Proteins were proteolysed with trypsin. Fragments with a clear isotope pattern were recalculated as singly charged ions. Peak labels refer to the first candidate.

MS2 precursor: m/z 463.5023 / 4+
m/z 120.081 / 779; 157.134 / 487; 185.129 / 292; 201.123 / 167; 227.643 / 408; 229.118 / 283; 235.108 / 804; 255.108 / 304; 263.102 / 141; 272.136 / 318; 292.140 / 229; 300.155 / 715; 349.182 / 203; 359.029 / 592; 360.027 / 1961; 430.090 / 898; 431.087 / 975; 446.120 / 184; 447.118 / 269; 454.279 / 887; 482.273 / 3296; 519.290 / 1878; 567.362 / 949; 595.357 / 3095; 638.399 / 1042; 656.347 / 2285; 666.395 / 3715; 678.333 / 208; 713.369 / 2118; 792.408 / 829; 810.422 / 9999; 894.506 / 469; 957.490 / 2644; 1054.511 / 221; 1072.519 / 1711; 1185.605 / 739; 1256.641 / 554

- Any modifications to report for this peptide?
  No, none.

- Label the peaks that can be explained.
  y3 +SSR: 349.18
y5 +GL: 519.29
y6 +H: 656.35
y7 +G: 713.37
y8 +P: 810.42
y9 +F: 957.49
y10 +D: 1072.52
y11 +L: 1185.61
y12 +A: 1256.64
b2 +DR: 272.14
b4 +PI: 482.27
b5 +L: 595.36
b6 +A: 666.40
b8 +LD: 894.51
y8-H2O: 792.41
y10-H2O: 1054.51
b2-NH3: 255.11
a4: 454.28
a5: 567.36
a6: 638.40
int(LA-CO): 157.13
int(LA): 185.13
int(LS): 201.12
int(LD): 229.12
int(DF-CO): 235.11
int(DF): 263.10
int(PGH): 292.14
int(ALD): 300.16
imm F: 120.08

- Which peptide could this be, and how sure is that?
  DRPILALDFPGHGLSSR, 98%